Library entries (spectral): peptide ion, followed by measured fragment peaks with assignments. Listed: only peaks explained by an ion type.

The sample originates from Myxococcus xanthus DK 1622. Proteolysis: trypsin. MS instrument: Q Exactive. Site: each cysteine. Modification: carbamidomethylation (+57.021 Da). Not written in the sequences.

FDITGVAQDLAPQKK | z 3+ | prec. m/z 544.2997
120.0812 1000 "F immonium", 129.1025 334 "y1-H2O+"
130.0865 100 "y1-NH3+", 143.1181 45 "internal VA-CO"
147.1130 126 "y1+", 157.0973 39 "internal GV"
157.1340 44 "internal LA-CO", 159.0767 83 "internal TG"
169.0972 52 "internal AP", 171.1129 52 "internal VA"
185.1289 48 "internal LA", 187.1445 131 "internal IT-CO"
197.1288 59 "internal IT-H2O", 200.1026 85 "internal AQ"
201.1232 167 "internal DI-CO", 215.1391 130 "internal IT"
226.1186 134 "internal PQ", 228.1340 42 "internal GVA"
229.1184 91 "internal DI", 235.1079 258 "a2+"
240.1343 37 "internal TGV-H2O", 244.0933 63 "internal QD"
258.1450 93 "internal TGV", 263.1027 283 "b2+"
275.2082 79 "y2+", 300.1554 125 "internal DLA"
312.1556 41 "internal DIT-H2O", 315.1310 42 "internal AQD"
329.1832 55 "internal TGVA", 330.1685 51 "internal DIT"
354.2143 125 "internal PQK", 499.7838 47 "y9++"
500.3214 388 "y4+", 571.3561 140 "y5+"
577.8312 57 "y11++", 628.3545 106 "y12++"
684.4423 79 "y6+", 799.4649 152 "y7+"
910.5046 54 "y8-NH3+", 927.5229 69 "y8+"
998.5680 175 "y9+", 1154.6608 53 "y11+"
Probability correct: 99%